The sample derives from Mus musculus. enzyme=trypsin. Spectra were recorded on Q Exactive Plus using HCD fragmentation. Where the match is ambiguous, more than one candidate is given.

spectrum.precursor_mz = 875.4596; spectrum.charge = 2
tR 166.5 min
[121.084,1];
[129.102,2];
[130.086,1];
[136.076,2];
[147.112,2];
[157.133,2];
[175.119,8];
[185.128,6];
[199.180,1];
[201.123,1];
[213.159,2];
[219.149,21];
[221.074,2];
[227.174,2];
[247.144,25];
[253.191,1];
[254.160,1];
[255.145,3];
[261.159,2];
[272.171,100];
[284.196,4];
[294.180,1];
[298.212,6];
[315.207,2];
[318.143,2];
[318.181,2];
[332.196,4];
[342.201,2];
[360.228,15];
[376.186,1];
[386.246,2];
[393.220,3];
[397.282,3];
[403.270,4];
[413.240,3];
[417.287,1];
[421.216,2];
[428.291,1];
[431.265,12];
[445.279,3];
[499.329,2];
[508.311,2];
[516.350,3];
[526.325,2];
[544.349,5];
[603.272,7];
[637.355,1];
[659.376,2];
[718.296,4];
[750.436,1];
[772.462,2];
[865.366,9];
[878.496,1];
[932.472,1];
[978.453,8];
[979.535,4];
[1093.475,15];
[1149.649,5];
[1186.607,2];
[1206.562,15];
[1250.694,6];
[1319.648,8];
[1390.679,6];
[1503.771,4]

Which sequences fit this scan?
{"FVLALLDLFDSEDPR": 0.99}

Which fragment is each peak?
175.119	y1
272.171	y2
603.272	y5
718.296	y6
865.366	y7
978.453	y8
1093.475	y9
1206.562	y10
1319.648	y11
1390.679	y12
1503.771	y13
247.144	b2
360.228	b3
431.265	b4
544.349	b5
772.462	b7
254.160	y2-H2O
255.145	y2-NH3
219.149	a2
403.270	a4
516.350	a5
157.133	int LA-CO
185.128	int LA
199.180	int LL-CO
213.159	int VL
227.174	int LL
261.159	int LF
284.196	int VLA
298.212	int LAL
342.201	int LLD
376.186	int DLF
397.282	int VLAL
413.240	int ALLD

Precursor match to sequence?
The computed m/z is 875.4565; the error is therefore +3.5 ppm.

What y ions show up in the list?
y1, y2, y5, y6, y7, y8, y9, y10, y11, y12 and y13.